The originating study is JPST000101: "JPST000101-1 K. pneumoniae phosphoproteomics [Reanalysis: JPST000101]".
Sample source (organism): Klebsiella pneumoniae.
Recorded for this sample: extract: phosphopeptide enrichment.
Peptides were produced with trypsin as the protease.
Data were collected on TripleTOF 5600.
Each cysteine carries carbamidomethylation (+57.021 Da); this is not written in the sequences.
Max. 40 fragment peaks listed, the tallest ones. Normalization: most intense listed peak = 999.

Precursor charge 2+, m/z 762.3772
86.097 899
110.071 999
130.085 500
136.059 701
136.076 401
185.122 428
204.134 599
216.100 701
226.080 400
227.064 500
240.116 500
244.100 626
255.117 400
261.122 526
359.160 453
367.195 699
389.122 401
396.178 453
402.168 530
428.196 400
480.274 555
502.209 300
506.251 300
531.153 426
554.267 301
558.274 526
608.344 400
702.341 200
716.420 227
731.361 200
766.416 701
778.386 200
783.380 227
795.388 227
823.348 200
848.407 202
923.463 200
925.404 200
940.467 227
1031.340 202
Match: DQTGGLWASGALYGK
Estimated probability: 0.65
Neutral mass: 1522.740 Da
Fragment annotation: 86.097 [imm L/I], 216.100 [a2], 766.416 [y8], 367.195 [y3], 204.134 [y2], 480.274 [y4], 402.168 [b4], 130.085 [y1-NH3], 227.064 [b2-NH3], 136.076 [imm Y], 226.080 [b2-H2O], 608.344 [y6], 554.267 [b6-H2O]